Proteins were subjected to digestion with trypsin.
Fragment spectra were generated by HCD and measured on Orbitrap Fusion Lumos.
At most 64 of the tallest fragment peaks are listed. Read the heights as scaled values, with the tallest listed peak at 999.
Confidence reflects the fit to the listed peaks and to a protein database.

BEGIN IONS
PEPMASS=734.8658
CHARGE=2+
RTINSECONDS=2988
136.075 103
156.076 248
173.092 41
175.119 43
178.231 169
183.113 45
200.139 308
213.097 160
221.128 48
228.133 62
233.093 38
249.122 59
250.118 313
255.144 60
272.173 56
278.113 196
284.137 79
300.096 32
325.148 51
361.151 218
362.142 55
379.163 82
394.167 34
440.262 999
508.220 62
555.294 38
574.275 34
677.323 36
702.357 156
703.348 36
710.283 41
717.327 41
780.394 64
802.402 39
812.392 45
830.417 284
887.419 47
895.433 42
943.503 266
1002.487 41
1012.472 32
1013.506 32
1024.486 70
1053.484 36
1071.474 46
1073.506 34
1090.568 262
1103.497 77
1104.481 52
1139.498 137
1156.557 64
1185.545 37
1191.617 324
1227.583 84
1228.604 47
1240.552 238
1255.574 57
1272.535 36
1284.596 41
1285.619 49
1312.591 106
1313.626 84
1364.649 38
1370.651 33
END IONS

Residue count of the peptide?
12 residues long.

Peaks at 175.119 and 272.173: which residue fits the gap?
They sit 97.054 apart, and that matches proline (P) (residue mass 97.053).

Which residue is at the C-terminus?
Residue: arginine (R).

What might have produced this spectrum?
NYTFLQFDPAPR
Posterior probability: 99%
Other possibilities: n/a

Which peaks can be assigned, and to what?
[(440.262, "y4"), (1191.617, "y10"), (250.118, "a2"), (830.417, "y7"), (943.503, "y8"), (1090.568, "y9"), (361.151, "b3-H2O"), (278.113, "b2"), (702.357, "y6"), (136.075, "immonium Y"), (379.163, "b3"), (508.220, "b4-H2O"), (255.144, "y2-NH3"), (249.122, "internal TF"), (272.173, "y2"), (221.128, "internal TF-CO"), (175.119, "y1"), (555.294, "y5")]

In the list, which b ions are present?
b2 and b3.